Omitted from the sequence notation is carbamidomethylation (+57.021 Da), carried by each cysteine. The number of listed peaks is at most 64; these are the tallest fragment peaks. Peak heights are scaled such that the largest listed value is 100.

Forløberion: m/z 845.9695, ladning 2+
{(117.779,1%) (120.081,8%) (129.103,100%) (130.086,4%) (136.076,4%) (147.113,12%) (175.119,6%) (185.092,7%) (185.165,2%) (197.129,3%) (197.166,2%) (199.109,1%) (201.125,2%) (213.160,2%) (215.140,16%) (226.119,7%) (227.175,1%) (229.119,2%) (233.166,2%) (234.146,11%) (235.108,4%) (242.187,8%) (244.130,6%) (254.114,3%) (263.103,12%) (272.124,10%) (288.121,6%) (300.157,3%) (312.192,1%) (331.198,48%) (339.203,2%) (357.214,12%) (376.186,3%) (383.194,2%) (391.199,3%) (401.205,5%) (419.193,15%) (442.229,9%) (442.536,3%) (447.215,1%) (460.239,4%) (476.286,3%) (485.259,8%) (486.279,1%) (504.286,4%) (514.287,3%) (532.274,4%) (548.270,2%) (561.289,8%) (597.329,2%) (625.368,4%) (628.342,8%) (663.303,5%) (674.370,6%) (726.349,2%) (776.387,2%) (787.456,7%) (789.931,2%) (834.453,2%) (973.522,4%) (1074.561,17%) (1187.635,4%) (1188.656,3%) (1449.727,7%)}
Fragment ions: 129.103 = y1-H2O+, 331.198 = y3+, 1074.561 = y10+, 357.214 = b3+, 147.113 = y1+, 234.146 = y2+, 442.229 = y4-H2O+, 561.289 = y5+, 242.187 = b2+, 120.081 = F immonium, 1449.727 = y13+, 787.456 = y7+, 674.370 = y6+, 288.121 = TAD internal, 401.205 = ITAD internal, 130.086 = y1-NH3+, 1187.635 = y11+, 504.286 = b4+, 973.522 = y9+, 460.239 = y4+, 376.186 = DFI internal, 476.286 = a4+, 391.199 = KDF internal, 300.157 = ADI internal, 339.203 = b3-H2O+, 486.279 = b4-H2O+
Proposed peptides:
1) IKDFITADILTEPSK 99%
Theoretical neutral mass: 1689.9189 Da
Error: +3.3 ppm
Share of listed intensity explained: 64%
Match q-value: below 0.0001
From protein: Lipoprotein (FUT82_01820, A0AAF1DBI8)
Residues: 190-204
Observed mass: 1689.924 Da
Residues whose order the peaks leave open: I1-K2, A7-D8

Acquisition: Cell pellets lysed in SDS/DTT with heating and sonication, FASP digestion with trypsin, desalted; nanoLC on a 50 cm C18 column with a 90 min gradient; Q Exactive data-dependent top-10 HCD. Cleavage enzyme: trypsin. Analysis was carried out on Q Exactive.